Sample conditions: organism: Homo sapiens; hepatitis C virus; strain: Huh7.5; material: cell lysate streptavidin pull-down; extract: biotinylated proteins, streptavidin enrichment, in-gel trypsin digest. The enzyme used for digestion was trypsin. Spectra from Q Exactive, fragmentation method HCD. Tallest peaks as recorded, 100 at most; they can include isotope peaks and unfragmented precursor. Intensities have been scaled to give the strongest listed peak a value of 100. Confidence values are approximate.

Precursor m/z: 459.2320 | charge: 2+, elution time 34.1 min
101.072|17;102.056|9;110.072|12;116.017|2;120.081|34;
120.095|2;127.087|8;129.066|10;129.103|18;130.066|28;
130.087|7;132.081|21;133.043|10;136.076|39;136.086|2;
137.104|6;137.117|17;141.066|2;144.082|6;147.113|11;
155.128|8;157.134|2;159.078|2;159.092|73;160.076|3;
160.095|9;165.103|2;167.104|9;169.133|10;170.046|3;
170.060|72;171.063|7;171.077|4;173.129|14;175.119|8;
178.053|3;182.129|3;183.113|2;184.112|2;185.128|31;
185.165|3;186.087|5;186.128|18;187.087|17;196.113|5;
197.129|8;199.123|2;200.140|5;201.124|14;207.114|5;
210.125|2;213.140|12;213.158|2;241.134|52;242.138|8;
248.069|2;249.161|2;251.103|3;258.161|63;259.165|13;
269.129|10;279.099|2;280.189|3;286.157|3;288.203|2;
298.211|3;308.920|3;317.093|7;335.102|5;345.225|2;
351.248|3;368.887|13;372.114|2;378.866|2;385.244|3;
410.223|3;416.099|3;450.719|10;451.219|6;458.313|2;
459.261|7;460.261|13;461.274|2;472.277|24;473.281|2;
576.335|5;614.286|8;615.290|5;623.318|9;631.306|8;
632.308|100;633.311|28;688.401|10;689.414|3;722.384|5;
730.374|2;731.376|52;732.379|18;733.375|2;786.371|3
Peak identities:
185.13 → y1 +R[Label:13C(6)15N(4)]
298.21 → y2 +L
385.24 → y3 +S
472.28 → y4 +S
632.31 → y5 +C[Carbamidomethyl]
731.38 → y6 +V
286.16 → b2 +WV
258.16 → a2
450.72 → parent-NH3++
317.09 → C[Carbamidomethyl]SS-H2O internal
335.10 → C[Carbamidomethyl]SS internal
133.04 → imm. C(cam)
159.09 → imm. W
160.10 → imm. W isotope
259.17 → a2 isotope
451.22 → parent-NH3++ isotope
473.28 → y4 isotope
633.31 → y5 isotope
732.38 → y6 isotope
733.38 → y6 2nd isotope
Best match: WVC[Carbamidomethyl]SSLR[Label:13C(6)15N(4)]
Confidence in the match: very strong
Modified residues: carbamidomethylation on C3 and a heavy SILAC label on R7; Calculated mass: 916.4464 Da; Mass error: +3.3 ppm; Explained intensity: 40%; Cleavages seen: 6 of 6; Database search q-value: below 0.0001; Measured neutral mass: 916.449 Da; Stretches of unproven order: none